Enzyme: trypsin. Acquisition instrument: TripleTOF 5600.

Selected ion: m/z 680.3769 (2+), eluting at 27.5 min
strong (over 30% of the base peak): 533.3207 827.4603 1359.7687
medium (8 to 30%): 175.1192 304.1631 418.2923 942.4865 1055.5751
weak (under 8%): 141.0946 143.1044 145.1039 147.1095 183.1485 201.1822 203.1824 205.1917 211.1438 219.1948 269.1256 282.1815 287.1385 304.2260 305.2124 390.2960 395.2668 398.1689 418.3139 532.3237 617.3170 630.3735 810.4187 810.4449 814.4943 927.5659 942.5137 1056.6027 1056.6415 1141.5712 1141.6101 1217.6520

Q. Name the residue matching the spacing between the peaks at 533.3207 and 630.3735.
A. The two peaks differ by 97.0528; this matches proline (P), residue mass 97.0528.

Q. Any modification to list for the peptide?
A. Yes, it carries an iTRAQ 8-plex tag on the N-terminus.

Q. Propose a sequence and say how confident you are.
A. [iTRAQ8plex]-LDPLALEER
Confidence: 0.99
Alternative assignments: none close

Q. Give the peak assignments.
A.
175.1192: y1
183.1485: int PL-CO
211.1438: int PL
282.1815: int PLA
287.1385: y2-NH3
304.1631: y2
305.2124: whole tag
390.2960: a1
395.2668: int PLAL
418.2923: b1
533.3207: b2
617.3170: y5
630.3735: b3
810.4449: y7-NH3
814.4943: b5
827.4603: y7
927.5659: b6
942.4865: y8
1056.6415: b7
1359.7687: p

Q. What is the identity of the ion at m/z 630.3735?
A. m/z 630.3735 is b3: the first 3 residues (LDP), charge 1+.

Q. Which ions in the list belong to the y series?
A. y1, y2, y5, y7 and y8.

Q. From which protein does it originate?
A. 2-oxoglutarate dehydrogenase, mitochondrial (Ahy_A04g017206, A0A445DAD3), residues 147 to 155.

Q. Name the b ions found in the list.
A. b1, b2, b3, b5, b6 and b7.